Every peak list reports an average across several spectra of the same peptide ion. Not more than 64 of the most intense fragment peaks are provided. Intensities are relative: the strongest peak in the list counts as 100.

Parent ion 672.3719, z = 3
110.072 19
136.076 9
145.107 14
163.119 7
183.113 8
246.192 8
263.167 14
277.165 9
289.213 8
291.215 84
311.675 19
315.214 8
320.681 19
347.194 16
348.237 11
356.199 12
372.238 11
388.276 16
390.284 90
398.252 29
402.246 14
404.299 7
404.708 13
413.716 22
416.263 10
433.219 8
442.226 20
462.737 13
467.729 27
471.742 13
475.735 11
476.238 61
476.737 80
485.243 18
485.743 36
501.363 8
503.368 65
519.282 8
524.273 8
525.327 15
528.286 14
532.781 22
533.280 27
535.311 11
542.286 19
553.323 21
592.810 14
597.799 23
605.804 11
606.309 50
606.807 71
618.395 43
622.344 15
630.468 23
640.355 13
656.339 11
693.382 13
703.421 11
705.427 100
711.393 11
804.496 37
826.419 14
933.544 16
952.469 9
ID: (itraq4)-GLTHSANGSLEVSDIVK(itraq4) - almost certain
Mods: an iTRAQ 4-plex tag on the N-terminus and an iTRAQ 4-plex tag on K17
Explained intensity: 73%
Fragment assignments: {"110.07": "imm. H", "145.11": "tag ion", "277.17": "b4++", "291.22": "y1", "311.68": "b5-H2O++", "315.21": "b2", "320.68": "b5++", "347.19": "b6-H2O++", "356.20": "b6++", "390.28": "y2", "398.25": "b3-H2O", "404.71": "b7-NH3++", "416.26": "b3", "433.22": "b8-NH3++", "476.24": "b9-H2O++", "476.74": "b9-NH3++", "485.24": "b9++", "503.37": "y3", "525.33": "a4", "532.78": "b10-H2O++", "533.28": "b10-NH3++", "535.31": "b4-H2O", "553.32": "b4", "597.80": "b11-NH3++", "606.31": "b11++", "606.81": "b11++ isotope", "618.40": "y4", "622.34": "b5-H2O", "640.36": "b5", "693.38": "b6-H2O", "705.43": "y5", "711.39": "b6", "804.50": "y6", "933.54": "y7", "952.47": "b9-NH3"}

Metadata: Organism of origin: Plasmodium falciparum. Spectra were acquired by HCD fragmentation.